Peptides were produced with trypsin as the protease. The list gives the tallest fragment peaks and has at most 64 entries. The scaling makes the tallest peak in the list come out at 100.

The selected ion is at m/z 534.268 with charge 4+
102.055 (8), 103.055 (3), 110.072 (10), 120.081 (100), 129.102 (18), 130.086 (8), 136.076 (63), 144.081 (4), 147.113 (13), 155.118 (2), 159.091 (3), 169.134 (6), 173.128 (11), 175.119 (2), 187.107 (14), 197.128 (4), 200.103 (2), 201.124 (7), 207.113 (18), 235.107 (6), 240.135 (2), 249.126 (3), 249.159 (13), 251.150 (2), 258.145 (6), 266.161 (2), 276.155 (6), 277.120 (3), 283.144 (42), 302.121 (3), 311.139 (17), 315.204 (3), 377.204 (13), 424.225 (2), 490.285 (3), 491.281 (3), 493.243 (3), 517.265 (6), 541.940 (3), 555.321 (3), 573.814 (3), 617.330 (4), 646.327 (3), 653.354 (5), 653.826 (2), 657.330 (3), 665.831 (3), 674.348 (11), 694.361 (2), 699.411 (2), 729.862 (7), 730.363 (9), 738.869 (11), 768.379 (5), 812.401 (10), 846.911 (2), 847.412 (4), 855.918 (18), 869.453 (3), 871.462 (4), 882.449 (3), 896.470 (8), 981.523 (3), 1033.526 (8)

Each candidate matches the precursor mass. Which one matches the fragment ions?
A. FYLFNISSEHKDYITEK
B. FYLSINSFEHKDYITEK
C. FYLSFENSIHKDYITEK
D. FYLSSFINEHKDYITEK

C, i.e. FYLSFENSIHKDYITEK. Number of matched b and y ions: 12 for A, 14 for B, 18 for C and 14 for D.

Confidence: 0.99
Labelled peaks: 102.06 -> immonium E, 110.07 -> immonium H, 120.08 -> immonium F, 129.10 -> y1-H2O, 130.09 -> y1-NH3, 136.08 -> immonium Y, 147.11 -> y1, 173.13 -> internal LS-CO, 201.12 -> internal LS, 207.11 -> internal SF-CO, 235.11 -> internal SF, 249.13 -> internal FE-CO, 251.15 -> internal IH, 258.15 -> y2-H2O, 266.16 -> internal HK, 276.16 -> y2, 277.12 -> internal FE, 283.14 -> a2, 311.14 -> b2, 377.20 -> y3, 424.23 -> b3, 490.29 -> y4, 493.24 -> b4-H2O, 517.27 -> y8²⁺, 541.94 -> y13³⁺, 573.81 -> y9²⁺, 617.33 -> y10²⁺, 653.35 -> y5, 665.83 -> y11-NH3²⁺, 674.35 -> y11²⁺, 729.86 -> y12-H2O²⁺, 730.36 -> y12-NH3²⁺, 738.87 -> y12²⁺, 768.38 -> y6, 812.40 -> y13²⁺, 846.91 -> y14-H2O²⁺, 847.41 -> y14-NH3²⁺, 855.92 -> y14²⁺, 896.47 -> y7, 1033.53 -> y8